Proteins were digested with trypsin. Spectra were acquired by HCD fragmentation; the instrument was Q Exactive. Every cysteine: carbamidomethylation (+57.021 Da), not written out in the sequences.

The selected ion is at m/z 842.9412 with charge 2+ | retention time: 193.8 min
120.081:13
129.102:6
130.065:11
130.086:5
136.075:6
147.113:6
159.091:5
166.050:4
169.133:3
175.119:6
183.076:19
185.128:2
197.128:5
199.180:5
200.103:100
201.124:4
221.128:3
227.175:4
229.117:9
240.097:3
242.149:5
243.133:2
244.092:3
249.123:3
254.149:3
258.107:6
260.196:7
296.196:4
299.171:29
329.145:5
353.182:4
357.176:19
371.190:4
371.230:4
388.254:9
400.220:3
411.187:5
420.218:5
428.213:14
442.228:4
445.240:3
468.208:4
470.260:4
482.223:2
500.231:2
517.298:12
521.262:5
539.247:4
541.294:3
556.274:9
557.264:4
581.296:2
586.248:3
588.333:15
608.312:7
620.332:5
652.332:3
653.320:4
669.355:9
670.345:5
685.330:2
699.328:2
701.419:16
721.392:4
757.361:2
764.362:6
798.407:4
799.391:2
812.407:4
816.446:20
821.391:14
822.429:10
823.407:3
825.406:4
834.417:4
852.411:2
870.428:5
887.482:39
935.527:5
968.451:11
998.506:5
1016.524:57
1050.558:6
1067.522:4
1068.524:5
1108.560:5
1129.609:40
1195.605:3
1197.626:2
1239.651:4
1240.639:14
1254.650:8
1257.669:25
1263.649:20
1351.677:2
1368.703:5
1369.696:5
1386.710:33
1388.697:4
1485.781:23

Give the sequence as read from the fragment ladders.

The precursor appears at m/z 842.9412 with charge 2+; its neutral mass is 1683.868 Da.

y series from the C-terminal end, starting value H2O + H+ (19.018):
y1 147.113: +128.095 = K
y2 260.196: +113.083 = L/I
y3 388.254: +128.058 = Q
y4 517.298: +129.044 = E
y5 588.333: +71.035 = A
y6 701.419: +113.086 = L/I
y7 816.446: +115.027 = D
y8 887.482: +71.036 = A
y9 1016.524: +129.042 = E
y10 1129.609: +113.085 = L/I
y11 1257.669: +128.060 = Q
y12 1386.710: +129.041 = E
y13 1485.781: +99.071 = V
The whole peptide (MH+) lies 199.09 above the last y ion, matching possibly A + Q

b series, N-terminal end first, starting from the mass of a proton (1.007):
b2 200.103: +199.096 = possibly A + Q
b3 299.171: +99.068 = V
b4 428.213: +129.042 = E
b5 556.274: +128.061 = Q
b6 669.355: +113.081 = L/I

Combined: (199.096 Da)VEQLEADLAEQLK. These steps give only the mass of each gap. Read L as L or I.

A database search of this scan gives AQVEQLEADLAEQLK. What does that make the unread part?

AQ weighs 199.096, for the gap of 199.096.
Peptide mass: 1683.868 Da (calculated).

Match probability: 99%
Labelled peaks:
* 129.102 = y1-H2O
* 130.086 = y1-NH3
* 147.113 = y1
* 183.076 = b2-NH3
* 185.128 = internal-LA
* 200.103 = b2
* 201.124 = internal-VE-CO
* 229.117 = internal-VE
* 240.097 = internal-EQ-H2O
* 242.149 = internal-QL
* 243.133 = internal-LE
* 258.107 = internal-EQ
* 260.196 = y2
* 299.171 = b3
* 329.145 = internal-AEQ
* 353.182 = internal-EQL-H2O
* 357.176 = internal-QVE
* 371.190 = internal-EQL
* 371.230 = y3-NH3
* 388.254 = y3
* 400.220 = a4
* 411.187 = b4-NH3
* 428.213 = b4
* 442.228 = internal-QLEA
* 470.260 = internal-VEQL
* 500.231 = internal-EQLE
* 517.298 = y4
* 539.247 = b5-NH3
* 556.274 = b5
* 588.333 = y5
* 620.332 = y11-H2O(2+)
* 652.332 = b6-NH3
* 669.355 = b6
* 701.419 = y6
* 816.446 = y7
* 852.411 = b8-NH3
* 887.482 = y8
* 998.506 = y9-H2O
* 1016.524 = y9
* 1129.609 = y10
* 1239.651 = y11-H2O
* 1240.639 = y11-NH3
* 1257.669 = y11
* 1368.703 = y12-H2O
* 1369.696 = y12-H2O 13C
* 1386.710 = y12
* 1485.781 = y13